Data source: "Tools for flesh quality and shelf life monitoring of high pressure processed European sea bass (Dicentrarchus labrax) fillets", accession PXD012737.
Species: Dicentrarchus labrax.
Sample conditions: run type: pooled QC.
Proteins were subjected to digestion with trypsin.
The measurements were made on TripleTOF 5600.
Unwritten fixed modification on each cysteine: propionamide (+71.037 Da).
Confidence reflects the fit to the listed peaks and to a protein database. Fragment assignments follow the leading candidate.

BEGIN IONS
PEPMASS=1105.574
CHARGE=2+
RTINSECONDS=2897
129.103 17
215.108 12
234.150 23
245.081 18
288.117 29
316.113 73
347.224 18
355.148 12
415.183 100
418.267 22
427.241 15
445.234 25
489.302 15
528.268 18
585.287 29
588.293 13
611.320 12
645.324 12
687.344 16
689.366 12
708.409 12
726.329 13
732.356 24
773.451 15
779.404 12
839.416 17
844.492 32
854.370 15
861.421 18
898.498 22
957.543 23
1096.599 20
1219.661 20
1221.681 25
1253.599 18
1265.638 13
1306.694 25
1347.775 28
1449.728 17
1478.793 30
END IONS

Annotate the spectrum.
347.224 (y3 +ISK), 418.267 (y4 +A), 489.302 (y5 +A), 773.451 (y9), 844.492 (y10 +A), 1219.661 (y13 +DFL), 1347.775 (y14 +K), 1478.793 (y15 +M), 898.498 (y18++ +IGF), 245.081 (b2 +(+42.01)-SD), 316.113 (b3 +A), 415.183 (b4 +V), 528.268 (b5 +I), 585.287 (b6 +G), 732.356 (b7 +F), 1253.599 (b11), 861.421 (b17++), 129.103 (y1-H2O), 288.117 (a3)

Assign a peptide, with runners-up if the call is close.
(+42.01)-SDAVIGFMKDFLAGGVAAAISK
Conf.: 0.99
Runners-up: none close

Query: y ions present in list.
y3, y4, y5, y9, y10, y13, y14, y15 and y18.

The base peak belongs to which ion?
It is b4 at m/z 415.183: the first 4 residues (SDAV), charge 1+.

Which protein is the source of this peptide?
ADP/ATP translocase (slc25a4, A0A8C4DXD2), residues 2 to 23.

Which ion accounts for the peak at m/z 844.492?
Peak m/z 844.492 -> y10: the last 10 residues (AGGVAAAISK), charge 1+.